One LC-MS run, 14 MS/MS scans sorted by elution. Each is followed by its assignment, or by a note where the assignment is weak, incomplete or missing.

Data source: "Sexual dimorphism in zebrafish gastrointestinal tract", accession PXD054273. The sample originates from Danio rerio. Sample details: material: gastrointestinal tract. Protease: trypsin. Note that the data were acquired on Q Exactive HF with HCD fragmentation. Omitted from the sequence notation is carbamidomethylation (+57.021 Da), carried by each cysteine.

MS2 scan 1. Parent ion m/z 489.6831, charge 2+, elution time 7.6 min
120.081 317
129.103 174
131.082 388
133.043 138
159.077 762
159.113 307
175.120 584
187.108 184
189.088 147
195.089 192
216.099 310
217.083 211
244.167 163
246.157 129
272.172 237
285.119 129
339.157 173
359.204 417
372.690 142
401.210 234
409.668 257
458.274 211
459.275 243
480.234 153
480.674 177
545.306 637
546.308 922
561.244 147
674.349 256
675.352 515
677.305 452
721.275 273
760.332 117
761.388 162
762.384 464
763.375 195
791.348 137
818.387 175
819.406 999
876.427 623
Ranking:
* CPCCPER	90%
PTMs: only the fixed ones
Formula: C36H59N13O13S3
Fragment matches: y1+ 175.120, y3+ 401.210, y4+ 561.244, y5+ 721.275, y6++ 409.668, a1+ 133.043, precursor-H2O++ 480.674

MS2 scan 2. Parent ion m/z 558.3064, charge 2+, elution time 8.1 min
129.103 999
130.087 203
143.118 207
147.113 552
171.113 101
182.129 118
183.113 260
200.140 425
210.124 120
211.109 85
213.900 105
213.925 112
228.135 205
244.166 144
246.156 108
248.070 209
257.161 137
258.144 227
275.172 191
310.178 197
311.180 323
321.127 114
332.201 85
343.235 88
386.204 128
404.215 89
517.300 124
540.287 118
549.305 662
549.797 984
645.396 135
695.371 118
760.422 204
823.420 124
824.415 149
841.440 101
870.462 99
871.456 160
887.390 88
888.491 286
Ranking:
* QVQDKIEQK	99%
PTMs: none
Formula: C47H82N14O17
Fragment matches: y1+ 147.113, y2+ 275.172, y3+ 404.215, y4+ 517.300, y5+ 645.396, y6+ 760.422, b2+ 228.135, b7+ 841.440, y1-H2O+ 129.103, y1-NH3+ 130.087, y2-H2O+ 257.161, y2-NH3+ 258.144, y3-H2O+ 386.204, y7-H2O+ 870.462, y7-NH3+ 871.456, b2-H2O+ 210.124, b2-NH3+ 211.109, b6-NH3+ 695.371, b7-NH3+ 824.415, a2+ 200.140, precursor-H2O++ 549.305, precursor-NH3++ 549.797

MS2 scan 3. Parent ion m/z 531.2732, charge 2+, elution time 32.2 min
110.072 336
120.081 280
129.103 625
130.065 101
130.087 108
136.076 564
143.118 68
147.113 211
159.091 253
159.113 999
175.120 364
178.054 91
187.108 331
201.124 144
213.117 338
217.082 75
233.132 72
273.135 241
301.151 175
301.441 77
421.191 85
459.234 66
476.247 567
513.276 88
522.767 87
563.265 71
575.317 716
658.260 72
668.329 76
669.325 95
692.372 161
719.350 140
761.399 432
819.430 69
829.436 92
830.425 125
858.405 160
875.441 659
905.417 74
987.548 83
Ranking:
* SVNWVTAER	99%
PTMs: none
Formula: C46H72N14O15
Fragment matches: y1+ 175.120, y4+ 476.247, y5+ 575.317, y6+ 761.399, y7+ 875.441, b2+ 187.108, b3+ 301.151, y7-NH3+ 858.405, a2+ 159.113, precursor-NH3++ 522.767, int(VT) 201.124, W immonium 159.091

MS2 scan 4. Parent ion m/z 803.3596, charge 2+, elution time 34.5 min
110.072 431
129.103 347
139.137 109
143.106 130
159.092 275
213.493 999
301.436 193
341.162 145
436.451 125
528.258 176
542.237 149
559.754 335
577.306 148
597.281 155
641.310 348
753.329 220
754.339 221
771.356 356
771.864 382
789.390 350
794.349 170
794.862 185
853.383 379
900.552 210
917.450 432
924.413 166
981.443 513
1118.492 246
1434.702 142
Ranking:
* ATWEHGAPDVGM(ox)YR	90%
PTMs: oxidation on M12
Formula: C70H100N20O22S
Fragment matches: y4+ 542.237, y5+ 641.310, y7+ 853.383, y8+ 924.413, y9+ 981.443, y10+ 1118.492, y10++ 559.754, b7+ 753.329, y5-CH4SO+ 577.306, y7-CH4SO+ 789.390, y9-CH4SO+ 917.450, b3-H2O+ 341.162, precursor-CH4SO++ 771.356, precursor-H2O++ 794.349, H immonium 110.072, W immonium 159.092, precursor-CH4SO++ isotope 771.864

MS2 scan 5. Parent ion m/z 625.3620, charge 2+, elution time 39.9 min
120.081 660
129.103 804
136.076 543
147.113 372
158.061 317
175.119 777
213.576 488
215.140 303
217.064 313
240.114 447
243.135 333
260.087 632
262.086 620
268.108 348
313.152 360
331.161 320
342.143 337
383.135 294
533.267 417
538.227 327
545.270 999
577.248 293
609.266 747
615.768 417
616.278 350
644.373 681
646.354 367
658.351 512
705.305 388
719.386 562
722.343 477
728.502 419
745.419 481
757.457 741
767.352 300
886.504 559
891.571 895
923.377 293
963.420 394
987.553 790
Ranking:
* SDGVYIINLKK	90%
PTMs: none
Formula: C57H96N14O17
Fragment matches: y1+ 147.113, y6+ 728.502, y7+ 891.571, b3+ 260.087, y1-H2O+ 129.103, Y immonium 136.076

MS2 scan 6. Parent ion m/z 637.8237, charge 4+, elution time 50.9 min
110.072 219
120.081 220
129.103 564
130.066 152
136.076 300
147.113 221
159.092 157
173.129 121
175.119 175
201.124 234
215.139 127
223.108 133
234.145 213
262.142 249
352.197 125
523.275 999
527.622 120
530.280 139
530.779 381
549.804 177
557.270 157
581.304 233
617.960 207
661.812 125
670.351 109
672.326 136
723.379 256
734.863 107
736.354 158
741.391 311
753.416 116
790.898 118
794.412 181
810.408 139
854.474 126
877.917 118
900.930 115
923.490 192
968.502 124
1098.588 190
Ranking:
* TKEVEWICGHQVLSSASLPNHR	60%
* something unlisted	40%
Fragment matches: y1+ 175.119, y4+ 523.275, y4++ 262.142, y6+ 723.379, y7+ 794.412, y9+ 968.502, b13++ 790.898, b15++ 877.917, H immonium 110.072, W immonium 159.092
Likely co-fragmented peptide: ISNQEEDPFIAIHADSK, charge 3, m/z 638.65; its peaks: y1+ 147.113, b2+ 201.124, y2+ 234.145, y5+ 557.270, y6+ 670.351, y7+ 741.391, y8+ 854.474, y10+ 1098.588

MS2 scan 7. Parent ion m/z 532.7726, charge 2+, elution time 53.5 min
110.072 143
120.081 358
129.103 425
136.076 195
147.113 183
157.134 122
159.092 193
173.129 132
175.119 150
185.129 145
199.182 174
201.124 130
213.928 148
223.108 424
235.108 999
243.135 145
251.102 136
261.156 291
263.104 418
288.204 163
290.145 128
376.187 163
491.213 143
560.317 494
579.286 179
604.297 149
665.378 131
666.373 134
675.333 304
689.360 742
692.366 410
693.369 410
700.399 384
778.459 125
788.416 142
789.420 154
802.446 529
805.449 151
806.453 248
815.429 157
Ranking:
* DFLENTIGR	99%
PTMs: none
Formula: C46H73N13O16
Fragment matches: y1+ 175.119, y5+ 560.317, y6+ 689.360, y7+ 802.446, b2+ 263.104, b3+ 376.187, a2+ 235.108, F immonium 120.081
Likely co-fragmented peptide: RHPMGLIIALDDNK, charge 3, m/z 531.62; its peaks: y1+ 147.113, y2+ 261.156, y4+ 491.213, b5+ 579.286, y5+ 604.297, y6+ 675.333, b6+ 692.366, y7+ 788.416, b7+ 805.449

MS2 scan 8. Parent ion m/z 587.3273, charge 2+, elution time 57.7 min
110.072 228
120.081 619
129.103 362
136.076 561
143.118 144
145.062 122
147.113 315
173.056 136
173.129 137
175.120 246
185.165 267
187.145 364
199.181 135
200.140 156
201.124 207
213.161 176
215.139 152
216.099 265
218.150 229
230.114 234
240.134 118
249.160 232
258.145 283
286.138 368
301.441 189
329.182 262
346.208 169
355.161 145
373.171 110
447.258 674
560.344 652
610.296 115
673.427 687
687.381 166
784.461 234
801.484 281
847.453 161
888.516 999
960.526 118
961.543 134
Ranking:
* DGLSQLITQAK	99%
PTMs: none
Formula: C50H88N14O18
Fragment matches: y1+ 147.113, y2+ 218.150, y3+ 346.208, y4+ 447.258, y5+ 560.344, y6+ 673.427, y7+ 801.484, y8+ 888.516, b2+ 173.056, b3+ 286.138, b4+ 373.171, y1-H2O+ 129.103, y2-H2O+ 200.140, y2-NH3+ 201.124, y3-NH3+ 329.182, y7-NH3+ 784.461, b4-H2O+ 355.161, a2+ 145.062, a3+ 258.145, int(IT-CO) 187.145, int(IT) 215.139, int(SQ) 216.099, int(TQ) 230.114

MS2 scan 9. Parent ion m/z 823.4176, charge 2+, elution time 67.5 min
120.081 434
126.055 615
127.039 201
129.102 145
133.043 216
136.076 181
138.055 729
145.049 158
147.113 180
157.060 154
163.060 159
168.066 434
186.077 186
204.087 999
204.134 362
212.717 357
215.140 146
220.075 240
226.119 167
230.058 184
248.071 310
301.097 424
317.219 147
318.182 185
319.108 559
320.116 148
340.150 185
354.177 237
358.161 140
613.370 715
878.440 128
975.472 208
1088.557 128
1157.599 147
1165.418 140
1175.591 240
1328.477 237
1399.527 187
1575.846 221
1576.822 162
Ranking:
* ELDLSINDLQDSGVK	90%
PTMs: none
Formula: C69H116N18O28
Fragment matches: y1+ 147.113, y9+ 975.472, y10+ 1088.557, y11+ 1175.591, b3+ 358.161, y1-H2O+ 129.102, b3-H2O+ 340.150, a2+ 215.140

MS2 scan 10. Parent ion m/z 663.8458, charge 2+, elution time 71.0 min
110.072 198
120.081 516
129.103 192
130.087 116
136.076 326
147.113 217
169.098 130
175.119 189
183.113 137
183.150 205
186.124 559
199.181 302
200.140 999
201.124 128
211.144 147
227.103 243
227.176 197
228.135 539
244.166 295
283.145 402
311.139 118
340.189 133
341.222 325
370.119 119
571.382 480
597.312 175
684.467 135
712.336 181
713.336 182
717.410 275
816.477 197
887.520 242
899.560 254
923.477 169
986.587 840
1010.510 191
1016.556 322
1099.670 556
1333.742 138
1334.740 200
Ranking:
* FYEAVMQGILR	99%
PTMs: none
Formula: C61H95N15O16S
Fragment matches: y1+ 175.119, y6+ 717.410, y7+ 816.477, y8+ 887.520, y9+ 1016.556, b2+ 311.139, a2+ 283.145, F immonium 120.081, Y immonium 136.076

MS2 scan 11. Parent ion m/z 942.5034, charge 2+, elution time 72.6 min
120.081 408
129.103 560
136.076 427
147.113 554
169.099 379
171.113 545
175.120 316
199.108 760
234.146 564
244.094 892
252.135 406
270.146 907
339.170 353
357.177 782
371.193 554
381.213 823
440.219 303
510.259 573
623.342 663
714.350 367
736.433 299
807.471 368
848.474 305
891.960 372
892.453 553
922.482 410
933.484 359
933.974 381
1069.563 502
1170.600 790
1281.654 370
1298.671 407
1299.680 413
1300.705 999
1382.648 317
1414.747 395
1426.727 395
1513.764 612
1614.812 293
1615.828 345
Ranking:
* ENIINPQNIFQNVVNK	90%
PTMs: none
Formula: C83H134N24O26
Fragment matches: y1+ 147.113, y11+ 1300.705, y12+ 1414.747, b2+ 244.094, b3+ 357.177, y1-H2O+ 129.103, b3-H2O+ 339.170, F immonium 120.081
Likely co-fragmented peptide: TPATSQQTFDALLEFSK, charge 2, m/z 942.47; its peaks: b2+ 199.108, y2+ 234.146, b3+ 270.146, b4+ 371.193, y3+ 381.213, y4+ 510.259, y5+ 623.342, y9+ 1069.563, y10+ 1170.600, y11+ 1298.671, y12+ 1426.727, y13+ 1513.764, y14+ 1614.812

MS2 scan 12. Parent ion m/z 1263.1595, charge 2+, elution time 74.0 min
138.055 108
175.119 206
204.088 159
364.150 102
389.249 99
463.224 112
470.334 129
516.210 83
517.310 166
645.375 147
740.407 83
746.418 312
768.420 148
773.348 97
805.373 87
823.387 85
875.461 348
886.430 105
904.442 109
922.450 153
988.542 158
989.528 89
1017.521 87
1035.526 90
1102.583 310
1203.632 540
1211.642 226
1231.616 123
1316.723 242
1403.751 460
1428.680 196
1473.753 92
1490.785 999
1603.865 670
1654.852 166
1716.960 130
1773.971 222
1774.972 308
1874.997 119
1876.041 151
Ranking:
* VTFDSTTGLLSSLTNLETQQTIR	99%
PTMs: none
Formula: C108H181N29O40
Fragment matches: y1+ 175.119, y3+ 389.249, y4+ 517.310, y5+ 645.375, y6+ 746.418, y7+ 875.461, y8+ 988.542, y9+ 1102.583, y10+ 1203.632, y11+ 1316.723, y12+ 1403.751, y13+ 1490.785, y14+ 1603.865, y15+ 1716.960, y16+ 1773.971, y17+ 1874.997, b4+ 463.224, b9+ 922.450, b10+ 1035.526, y13-NH3+ 1473.753, b9-H2O+ 904.442, b10-H2O+ 1017.521, int(TFD) 364.150, y16+ isotope 1774.972

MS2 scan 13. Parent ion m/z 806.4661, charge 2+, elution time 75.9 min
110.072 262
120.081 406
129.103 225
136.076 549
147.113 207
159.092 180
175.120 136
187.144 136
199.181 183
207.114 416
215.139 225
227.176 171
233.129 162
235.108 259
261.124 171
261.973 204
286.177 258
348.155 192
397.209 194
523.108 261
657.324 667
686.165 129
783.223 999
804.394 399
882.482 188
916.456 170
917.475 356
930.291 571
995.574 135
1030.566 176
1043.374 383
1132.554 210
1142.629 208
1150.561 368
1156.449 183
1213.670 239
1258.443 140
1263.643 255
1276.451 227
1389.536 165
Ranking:
* TLAIAFIEHTVLQR	99%
PTMs: none
Formula: C74H122N20O20
Fragment matches: y1+ 175.120, y7+ 882.482, y8+ 995.574, y9+ 1142.629, y10+ 1213.670, b2+ 215.139, b3+ 286.177, a2+ 187.144, H immonium 110.072, F immonium 120.081

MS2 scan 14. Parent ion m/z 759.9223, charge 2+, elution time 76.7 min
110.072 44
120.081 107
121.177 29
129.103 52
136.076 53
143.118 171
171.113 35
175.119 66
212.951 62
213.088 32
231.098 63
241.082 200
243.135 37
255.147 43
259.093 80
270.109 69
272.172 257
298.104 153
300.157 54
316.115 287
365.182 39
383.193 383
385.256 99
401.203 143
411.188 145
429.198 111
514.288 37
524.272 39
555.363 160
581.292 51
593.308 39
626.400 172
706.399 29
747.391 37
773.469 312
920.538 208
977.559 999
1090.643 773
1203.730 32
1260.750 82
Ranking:
* EEGILGFFAGLIPR	99%
PTMs: none
Formula: C72H111N17O19
Fragment matches: y1+ 175.119, y2+ 272.172, y3+ 385.256, y5+ 555.363, y6+ 626.400, y7+ 773.469, y8+ 920.538, y9+ 977.559, y10+ 1090.643, y11+ 1203.730, y12+ 1260.750, b2+ 259.093, b3+ 316.115, b4+ 429.198, y2-NH3+ 255.147, b2-H2O+ 241.082, b3-H2O+ 298.104, b4-H2O+ 411.188, b5-H2O+ 524.272, b6-H2O+ 581.292, a2+ 231.098, a4+ 401.203, int(GI-CO) 143.118, int(GI) 171.113, int(EGI) 300.157, F immonium 120.081